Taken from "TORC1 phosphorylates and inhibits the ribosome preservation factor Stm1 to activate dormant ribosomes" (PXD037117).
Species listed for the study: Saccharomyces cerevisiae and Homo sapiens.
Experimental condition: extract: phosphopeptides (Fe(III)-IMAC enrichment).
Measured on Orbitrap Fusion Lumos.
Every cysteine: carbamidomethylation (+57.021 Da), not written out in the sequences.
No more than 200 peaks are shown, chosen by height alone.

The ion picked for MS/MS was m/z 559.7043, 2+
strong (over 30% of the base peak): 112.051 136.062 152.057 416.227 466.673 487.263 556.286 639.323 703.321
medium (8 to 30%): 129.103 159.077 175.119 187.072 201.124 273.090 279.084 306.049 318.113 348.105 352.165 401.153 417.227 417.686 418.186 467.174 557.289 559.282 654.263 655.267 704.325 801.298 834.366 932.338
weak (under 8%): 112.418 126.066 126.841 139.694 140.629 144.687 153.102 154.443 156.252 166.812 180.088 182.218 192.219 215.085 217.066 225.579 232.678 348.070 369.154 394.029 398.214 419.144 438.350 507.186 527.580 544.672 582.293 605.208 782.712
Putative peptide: DAMM(ox)S(ph)APGSR (prob. 0.99)
Molecular formula: C39H68N13O19PS2
Theoretical neutral mass: 1117.3933 Da
Error: +0.6 ppm
Cleavages seen: 6 of 9
Measured neutral mass: 1117.394 Da
Fragment matches: y4 (416.227), y7-H3PO4 (703.321), y6-H3PO4 (556.286), y8^2+ (466.673), y5 (487.263), y8^2+ 13C (467.174), b3 (318.113), a2 (159.077), y7-H3PO4 13C (704.325), b2 (187.072), y6 (654.263), y8-H3PO4^2+ (417.686), y7 (801.298), y7-H3PO4^2+ (352.165), y7^2+ (401.153), y8-H3PO4^2+ 13C (418.186), y4 13C (417.227), y8-H3PO4 (834.366), y1 (175.119), y8 (932.338), y6-H3PO4 13C (557.289), y6 13C (655.267), int MM(ox) (279.084), y4-H2O (398.214), b6-H3PO4 (605.208), y7-CH4SO^2+ (369.154)